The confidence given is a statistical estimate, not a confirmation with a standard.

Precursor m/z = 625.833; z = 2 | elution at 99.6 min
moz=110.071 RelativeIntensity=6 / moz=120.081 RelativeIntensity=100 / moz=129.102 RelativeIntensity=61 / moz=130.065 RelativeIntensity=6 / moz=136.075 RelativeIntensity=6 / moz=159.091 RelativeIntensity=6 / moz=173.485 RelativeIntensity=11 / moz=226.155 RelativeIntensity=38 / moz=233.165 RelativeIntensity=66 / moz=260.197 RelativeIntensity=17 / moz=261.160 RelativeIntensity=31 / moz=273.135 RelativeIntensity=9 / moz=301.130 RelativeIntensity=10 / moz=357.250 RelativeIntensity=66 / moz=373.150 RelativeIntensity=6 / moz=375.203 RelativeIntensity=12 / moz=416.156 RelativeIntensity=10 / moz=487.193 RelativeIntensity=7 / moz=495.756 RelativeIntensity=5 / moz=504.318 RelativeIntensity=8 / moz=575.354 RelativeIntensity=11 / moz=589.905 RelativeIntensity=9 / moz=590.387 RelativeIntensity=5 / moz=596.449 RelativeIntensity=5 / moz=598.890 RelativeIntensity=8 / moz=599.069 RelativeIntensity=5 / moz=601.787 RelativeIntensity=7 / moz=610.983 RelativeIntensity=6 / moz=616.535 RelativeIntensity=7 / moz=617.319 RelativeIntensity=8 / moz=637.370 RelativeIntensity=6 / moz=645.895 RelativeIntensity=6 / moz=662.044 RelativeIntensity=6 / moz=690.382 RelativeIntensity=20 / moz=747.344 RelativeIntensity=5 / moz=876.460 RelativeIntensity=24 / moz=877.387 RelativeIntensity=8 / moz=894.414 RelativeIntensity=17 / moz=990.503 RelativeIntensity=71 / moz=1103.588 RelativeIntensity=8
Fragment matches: y2 = 260.197 | y3 = 357.250 | y4 = 504.318 | y5 = 575.354 | y6 = 690.382 | y7 = 876.460 | y8 = 990.503 | y8^2+ = 495.756 | y9 = 1103.588 | b2 = 261.160 | b3 = 375.203 | b6 = 747.344 | b7 = 894.414 | b7-NH3 = 877.387 | a2 = 233.165 | prec-NH3^2+ = 617.319 | int(PK) = 226.155 | int(NW-CO) = 273.135 | int(NW) = 301.130 | int(WDA) = 373.150 | int(NWD) = 416.156 | int(NWDA) = 487.193 | imm(F) = 120.081 | imm(W) = 159.091
Putative peptide: FLNWDAFPKL (0.99)
Modifications: none; Formula: C63H87N13O14; Matched intensity: 78%; Backbone bonds with an ion: 8 of 9; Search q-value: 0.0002; From protein: Keratinocyte differentiation-associated protein (KRTDAP, P60985); Residues: 79-88; Organism: Homo sapiens; Measured neutral mass: 1249.651 Da; Stretches of unproven order: K9-L10

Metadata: Species: Homo sapiens. Experimental condition: run type: fraction series; strain: SK-N-MC expressing HLA-A*02:01; material: cells; health: Ewing sarcoma; treatment: interferon gamma; dose: 100 IU/mL; time: 24 h; extract: HLA class I peptides (bb7.2 immunoprecipitation); fraction: 5. Peptides analyzed as is, no protease digest. Data were collected with HCD fragmentation on Orbitrap Fusion.